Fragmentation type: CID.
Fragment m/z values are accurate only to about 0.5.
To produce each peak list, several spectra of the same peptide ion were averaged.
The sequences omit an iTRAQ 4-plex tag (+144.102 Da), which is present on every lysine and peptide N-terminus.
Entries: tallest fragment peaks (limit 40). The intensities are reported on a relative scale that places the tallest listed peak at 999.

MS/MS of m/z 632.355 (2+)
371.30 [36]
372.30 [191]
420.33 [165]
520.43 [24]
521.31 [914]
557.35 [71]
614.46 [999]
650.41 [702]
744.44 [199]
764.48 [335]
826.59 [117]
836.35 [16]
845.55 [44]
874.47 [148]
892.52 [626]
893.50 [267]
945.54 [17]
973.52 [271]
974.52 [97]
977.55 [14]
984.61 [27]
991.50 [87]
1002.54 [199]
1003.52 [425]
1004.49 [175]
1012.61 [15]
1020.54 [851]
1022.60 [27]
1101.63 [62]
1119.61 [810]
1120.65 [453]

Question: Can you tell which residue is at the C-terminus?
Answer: Residue: lysine (K).

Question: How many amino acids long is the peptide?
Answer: Peptide length = 8 residues.

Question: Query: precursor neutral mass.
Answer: 1262.695 Da, which is the difference m/z − 1.00728 multiplied by 2.

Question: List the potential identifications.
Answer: VQELETEK
P(correct): 99%

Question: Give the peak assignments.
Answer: 372.30: b2, 420.33: y2, 521.31: y3, 614.46: b4, 650.41: y4, 826.59: b6-H2O, 874.47: y6-H2O, 892.52: y6, 893.50: y6 isotope, 945.54: a7, 973.52: b7, 974.52: b7 isotope, 1002.54: y7-H2O, 1003.52: y7-NH3, 1004.49: y7-NH3 isotope, 1020.54: y7

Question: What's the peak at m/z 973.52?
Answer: The peak at m/z 973.52 is assigned to b7, which represents the first 7 residues (VQELETE), charge 1+.

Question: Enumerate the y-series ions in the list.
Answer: y2, y3, y4, y6 and y7.